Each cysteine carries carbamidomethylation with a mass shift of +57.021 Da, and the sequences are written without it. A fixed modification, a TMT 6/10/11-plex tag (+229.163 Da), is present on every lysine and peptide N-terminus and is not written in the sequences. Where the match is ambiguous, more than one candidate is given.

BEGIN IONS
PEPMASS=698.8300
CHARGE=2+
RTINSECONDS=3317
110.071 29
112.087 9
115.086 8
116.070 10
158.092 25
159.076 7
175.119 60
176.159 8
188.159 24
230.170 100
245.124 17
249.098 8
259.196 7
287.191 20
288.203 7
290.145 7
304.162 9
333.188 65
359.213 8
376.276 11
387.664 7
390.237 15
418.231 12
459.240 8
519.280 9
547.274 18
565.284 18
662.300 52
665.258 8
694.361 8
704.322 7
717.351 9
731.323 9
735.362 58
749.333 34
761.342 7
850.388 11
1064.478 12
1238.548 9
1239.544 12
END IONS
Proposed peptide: GMEN(+0.98)SISDASR
Confidence: near certain, 99%
Next best: none
Formula: C52[13C]4H94N15[15N]O23S | Theoretical neutral mass: 1395.6503 Da | Mass error: -3.5 ppm | Explained intensity: 72% | Cleavages seen: 7 of 10 | Precursor neutral mass: 1395.645 Da
Interpreted peaks: 175.119: y1 | 333.188: y3 | 735.362: y7 | 850.388: y8 | 287.191: b1 | 418.231: b2 | 547.274: b3 | 662.300: b4 | 749.333: b5 | 1064.478: b8 | 158.092: y1-NH3 | 245.124: y2-NH3 | 717.351: y7-H2O | 731.323: b5-H2O | 259.196: a1 | 390.237: a2 | 519.280: a3 | 159.076: int(AS) | 112.087: imm. R-NH3 | 230.170: intact tag

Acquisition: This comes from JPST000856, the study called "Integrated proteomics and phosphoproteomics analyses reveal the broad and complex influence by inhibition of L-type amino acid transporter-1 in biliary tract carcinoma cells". Sampled organism(s): Homo sapiens. Conditions of this sample: strain: KKU-213; material: biliary tract cancer cells; extract: whole proteome. Protein digestion was performed with trypsin. Mass spectrometer: Q Exactive.